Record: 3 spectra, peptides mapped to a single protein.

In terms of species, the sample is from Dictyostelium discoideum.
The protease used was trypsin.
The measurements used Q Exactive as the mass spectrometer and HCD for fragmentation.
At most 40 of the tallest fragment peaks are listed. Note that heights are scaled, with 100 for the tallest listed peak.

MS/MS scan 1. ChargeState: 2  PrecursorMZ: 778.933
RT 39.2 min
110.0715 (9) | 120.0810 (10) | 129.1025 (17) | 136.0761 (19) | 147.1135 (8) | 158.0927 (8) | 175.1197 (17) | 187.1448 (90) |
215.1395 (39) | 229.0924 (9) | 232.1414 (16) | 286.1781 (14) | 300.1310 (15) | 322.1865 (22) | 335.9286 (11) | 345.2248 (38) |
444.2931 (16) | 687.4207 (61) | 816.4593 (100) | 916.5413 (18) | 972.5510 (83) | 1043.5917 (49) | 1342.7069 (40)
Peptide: TIANNAGVEGSVVIGR
Assignment confidence: very high
Runners-up: none close
What each peak is:
110.0715 (9) unknown | 120.0810 (10) unknown | 129.1025 (17) unknown | 136.0761 (19) unknown | 147.1135 (8) unknown | 158.0927 (8) y1-NH3+ | 175.1197 (17) y1+ | 187.1448 (90) a2+ |
215.1395 (39) b2+ | 229.0924 (9) int. NN | 232.1414 (16) y2+ | 286.1781 (14) b3+ | 300.1310 (15) int. ANN | 322.1865 (22) unknown | 335.9286 (11) unknown | 345.2248 (38) y3+ |
444.2931 (16) y4+ | 687.4207 (61) y7+ | 816.4593 (100) y8+ | 916.5413 (18) unknown | 972.5510 (83) y10+ | 1043.5917 (49) y11+ | 1342.7069 (40) y14+

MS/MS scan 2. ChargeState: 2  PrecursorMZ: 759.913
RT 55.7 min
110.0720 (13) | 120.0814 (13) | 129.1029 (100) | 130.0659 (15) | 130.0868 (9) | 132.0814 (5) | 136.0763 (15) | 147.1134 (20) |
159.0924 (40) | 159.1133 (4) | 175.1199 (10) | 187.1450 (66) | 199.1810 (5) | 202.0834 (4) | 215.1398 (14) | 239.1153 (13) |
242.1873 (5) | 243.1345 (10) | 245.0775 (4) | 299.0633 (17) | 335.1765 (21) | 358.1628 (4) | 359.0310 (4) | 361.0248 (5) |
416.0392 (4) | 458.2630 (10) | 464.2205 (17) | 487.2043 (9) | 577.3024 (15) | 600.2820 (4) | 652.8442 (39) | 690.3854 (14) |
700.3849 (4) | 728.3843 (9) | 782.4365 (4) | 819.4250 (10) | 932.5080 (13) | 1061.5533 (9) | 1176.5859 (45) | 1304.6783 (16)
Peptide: TLKDELEIIEGMK
Assignment confidence: very high
Runners-up: none close
What each peak is:
110.0720 (13) unknown | 120.0814 (13) unknown | 129.1029 (100) y1-H2O+ | 130.0659 (15) unknown | 130.0868 (9) y1-NH3+ | 132.0814 (5) unknown | 136.0763 (15) unknown | 147.1134 (20) y1+ |
159.0924 (40) unknown | 159.1133 (4) unknown | 175.1199 (10) unknown | 187.1450 (66) a2+ | 199.1810 (5) unknown | 202.0834 (4) unknown | 215.1398 (14) b2+ | 239.1153 (13) unknown |
242.1873 (5) int. LK | 243.1345 (10) int. EL | 245.0775 (4) int. DE | 299.0633 (17) unknown | 335.1765 (21) y3+ | 358.1628 (4) int. DEL | 359.0310 (4) unknown | 361.0248 (5) unknown |
416.0392 (4) unknown | 458.2630 (10) b4+ | 464.2205 (17) y4+ | 487.2043 (9) int. DELE | 577.3024 (15) y5+ | 600.2820 (4) unknown | 652.8442 (39) y11++ | 690.3854 (14) y6+ |
700.3849 (4) b6+ | 728.3843 (9) unknown | 782.4365 (4) unknown | 819.4250 (10) y7+ | 932.5080 (13) y8+ | 1061.5533 (9) y9+ | 1176.5859 (45) y10+ | 1304.6783 (16) y11+

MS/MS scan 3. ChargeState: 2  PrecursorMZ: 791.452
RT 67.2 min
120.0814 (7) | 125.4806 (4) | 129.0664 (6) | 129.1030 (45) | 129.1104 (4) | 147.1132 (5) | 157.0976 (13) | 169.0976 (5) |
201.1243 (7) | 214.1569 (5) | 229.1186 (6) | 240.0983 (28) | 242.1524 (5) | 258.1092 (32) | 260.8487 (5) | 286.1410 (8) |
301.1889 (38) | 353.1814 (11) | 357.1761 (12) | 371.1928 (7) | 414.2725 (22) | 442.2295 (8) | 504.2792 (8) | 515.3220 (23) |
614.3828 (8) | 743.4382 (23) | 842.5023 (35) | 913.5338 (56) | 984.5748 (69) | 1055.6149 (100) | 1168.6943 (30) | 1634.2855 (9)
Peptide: GVEQLAAAVEVTLGPK
Assignment confidence: very high
Runners-up: none close
What each peak is:
120.0814 (7) unknown | 125.4806 (4) unknown | 129.0664 (6) unknown | 129.1030 (45) a2+ | 129.1104 (4) unknown | 147.1132 (5) y1+ | 157.0976 (13) b2+ | 169.0976 (5) unknown |
201.1243 (7) int. VT | 214.1569 (5) int. QL-CO | 229.1186 (6) int. VE | 240.0983 (28) int. EQ-H2O | 242.1524 (5) int. QL | 258.1092 (32) int. EQ | 260.8487 (5) unknown | 286.1410 (8) b3+ |
301.1889 (38) y3+ | 353.1814 (11) int. EQL-H2O | 357.1761 (12) int. VEQ | 371.1928 (7) int. EQL | 414.2725 (22) y4+ | 442.2295 (8) int. EQLA | 504.2792 (8) unknown | 515.3220 (23) y5+ |
614.3828 (8) y6+ | 743.4382 (23) y7+ | 842.5023 (35) y8+ | 913.5338 (56) y9+ | 984.5748 (69) y10+ | 1055.6149 (100) y11+ | 1168.6943 (30) y12+ | 1634.2855 (9) unknown

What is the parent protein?
60 kDa heat shock protein, mitochondrial (hspA, Q54J97).

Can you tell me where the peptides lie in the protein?
GVEQLAAAVEVTLGPK (36-51), TLKDELEIIEGMK (199-211), TIANNAGVEGSVVIGR (469-484).

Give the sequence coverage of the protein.
45 of 556 amino acid residues (8%).